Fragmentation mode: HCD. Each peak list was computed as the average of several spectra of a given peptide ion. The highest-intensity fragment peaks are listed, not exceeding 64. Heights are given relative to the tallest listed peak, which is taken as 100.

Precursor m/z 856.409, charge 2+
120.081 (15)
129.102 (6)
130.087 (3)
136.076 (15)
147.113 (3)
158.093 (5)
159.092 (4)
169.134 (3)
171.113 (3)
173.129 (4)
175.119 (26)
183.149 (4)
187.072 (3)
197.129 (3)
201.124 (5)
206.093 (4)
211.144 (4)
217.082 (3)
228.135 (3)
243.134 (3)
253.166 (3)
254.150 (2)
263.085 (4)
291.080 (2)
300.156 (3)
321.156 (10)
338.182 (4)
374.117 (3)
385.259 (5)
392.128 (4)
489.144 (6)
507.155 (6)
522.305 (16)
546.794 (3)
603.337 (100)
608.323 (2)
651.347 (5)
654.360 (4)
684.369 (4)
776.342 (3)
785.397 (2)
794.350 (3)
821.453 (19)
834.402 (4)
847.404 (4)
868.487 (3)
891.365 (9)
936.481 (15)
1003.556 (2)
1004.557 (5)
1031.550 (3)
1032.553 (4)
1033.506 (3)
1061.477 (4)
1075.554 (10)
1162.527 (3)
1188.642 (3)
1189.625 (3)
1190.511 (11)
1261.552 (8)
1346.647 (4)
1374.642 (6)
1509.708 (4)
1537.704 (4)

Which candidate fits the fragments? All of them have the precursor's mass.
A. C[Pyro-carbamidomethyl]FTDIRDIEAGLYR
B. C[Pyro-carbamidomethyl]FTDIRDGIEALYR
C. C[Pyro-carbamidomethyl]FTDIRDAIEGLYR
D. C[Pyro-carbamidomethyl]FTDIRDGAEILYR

B, C[Pyro-carbamidomethyl]FTDIRDGIEALYR.

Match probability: 0.99
Annotated peaks: 175.119 = y1, 338.182 = y2, 522.305 = y4, 651.347 = y5, 821.453 = y7, 936.481 = y8, 546.794 = y9^2, 603.337 = y10^2, 291.080 = b2, 392.128 = b3, 507.155 = b4, 776.342 = b6, 891.365 = b7, 1061.477 = b9, 1190.511 = b10, 1261.552 = b11, 1374.642 = b12, 1537.704 = b13, 158.093 = y1-NH3, 321.156 = y2-NH3, 1075.554 = y9-NH3, 1188.642 = y10-NH3, 374.117 = b3-H2O, 489.144 = b4-H2O, 263.085 = a2, 1162.527 = a10, 1346.647 = a12, 1509.708 = a13, 847.404 = precursor-H2O^2, 171.113 = int GI, 217.082 = int TD, 243.134 = int IE, 300.156 = int GIE, 120.081 = Imm-F, 136.076 = Imm-Y